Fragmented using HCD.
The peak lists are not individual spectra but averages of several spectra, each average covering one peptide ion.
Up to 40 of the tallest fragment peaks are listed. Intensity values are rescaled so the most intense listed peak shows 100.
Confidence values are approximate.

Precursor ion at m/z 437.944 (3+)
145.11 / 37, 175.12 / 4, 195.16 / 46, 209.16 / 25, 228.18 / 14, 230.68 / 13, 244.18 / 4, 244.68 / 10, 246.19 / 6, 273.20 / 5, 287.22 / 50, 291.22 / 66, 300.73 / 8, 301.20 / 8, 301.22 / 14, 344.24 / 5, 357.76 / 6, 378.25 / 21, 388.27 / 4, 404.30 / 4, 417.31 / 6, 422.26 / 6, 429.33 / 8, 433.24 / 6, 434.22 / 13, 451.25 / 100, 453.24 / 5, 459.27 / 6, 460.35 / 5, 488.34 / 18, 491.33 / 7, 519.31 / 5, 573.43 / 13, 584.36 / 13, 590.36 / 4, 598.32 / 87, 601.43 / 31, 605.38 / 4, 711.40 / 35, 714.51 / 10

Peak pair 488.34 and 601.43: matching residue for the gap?
Observed difference: 113.09. Matching residue: leucine or isoleucine (L/I). Residue mass: 113.08.

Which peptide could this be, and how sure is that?
1) (itraq4)-K(itraq4)AILFC(cam)K(itraq4), probability 0.99

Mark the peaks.
cleaved tag at 145.11; b1++ at 209.16; b2++ at 244.68; y1-H2O+ at 273.20; y1+ at 291.22; b3++ at 301.22; b4++ at 357.76; b1+ at 417.31; y2-H2O+ at 433.24; y2-NH3+ at 434.22; y2+ at 451.25; a2+ at 460.35; b2+ at 488.34; a3+ at 573.43; y3+ at 598.32; b3+ at 601.43; y4+ at 711.40; b4+ at 714.51

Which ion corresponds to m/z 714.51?
m/z 714.51, ion b4+, the first 4 residues (KAIL), charge 1+.

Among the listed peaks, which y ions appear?
y1, y2, y3 and y4.